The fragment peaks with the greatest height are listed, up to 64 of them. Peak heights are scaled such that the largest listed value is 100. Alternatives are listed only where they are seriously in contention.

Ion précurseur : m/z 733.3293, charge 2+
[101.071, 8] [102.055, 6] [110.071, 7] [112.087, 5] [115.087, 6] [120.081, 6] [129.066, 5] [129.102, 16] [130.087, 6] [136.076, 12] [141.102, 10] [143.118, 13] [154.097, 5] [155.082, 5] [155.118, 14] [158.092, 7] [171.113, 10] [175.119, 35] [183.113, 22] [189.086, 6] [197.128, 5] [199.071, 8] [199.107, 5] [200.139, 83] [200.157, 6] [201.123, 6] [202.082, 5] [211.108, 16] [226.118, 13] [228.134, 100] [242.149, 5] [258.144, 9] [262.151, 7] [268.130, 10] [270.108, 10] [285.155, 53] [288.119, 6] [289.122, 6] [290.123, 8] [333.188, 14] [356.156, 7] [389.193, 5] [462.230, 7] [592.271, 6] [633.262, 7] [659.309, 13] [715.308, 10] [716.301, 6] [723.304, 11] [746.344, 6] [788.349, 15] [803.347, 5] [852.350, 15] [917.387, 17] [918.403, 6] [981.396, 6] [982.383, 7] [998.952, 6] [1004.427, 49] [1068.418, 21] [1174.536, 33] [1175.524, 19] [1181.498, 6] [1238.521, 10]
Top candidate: NLGLSEENM[+15.9949]EASR
Certainty: 0.90
Also possible: none in contention
Theoretical neutral mass: 1464.6515 Da | Precursor mass error: -5.1 ppm | Explained intensity: 68% | Order not shown by the fragments: N1-L2, N8-M9
Peaks accounted for: 102.055 [imm. E], 112.087 [imm. R-NH3], 143.118 [internal LG-CO], 158.092 [y1-NH3+], 171.113 [internal LG], 175.119 [y1+], 183.113 [internal LS-H2O], 200.139 [a2+], 201.123 [internal LS], 211.108 [b2-NH3+], 228.134 [b2+], 258.144 [internal GLS], 262.151 [y2+], 268.130 [b3-NH3+], 270.108 [internal EAS-H2O], 285.155 [b3+], 288.119 [internal EAS], 333.188 [y3+], 462.230 [y4+], 659.309 [y6-CH4SO+], 723.304 [y6+], 788.349 [y7-CH4SO+], 852.350 [y7+], 981.396 [y8+], 1004.427 [b9+], 1068.418 [y9+], 1174.536 [y11-CH4SO+], 1181.498 [y10+], 1238.521 [y11+]

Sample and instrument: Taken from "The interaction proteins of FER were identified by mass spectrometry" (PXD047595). In terms of species, the sample is from Arabidopsis thaliana. Sample conditions: genotype: FER-GFP transgenic; treatment: FER-GFP pull-down. The digesting enzyme was trypsin. How were the spectra acquired? On Q Exactive Plus, using HCD.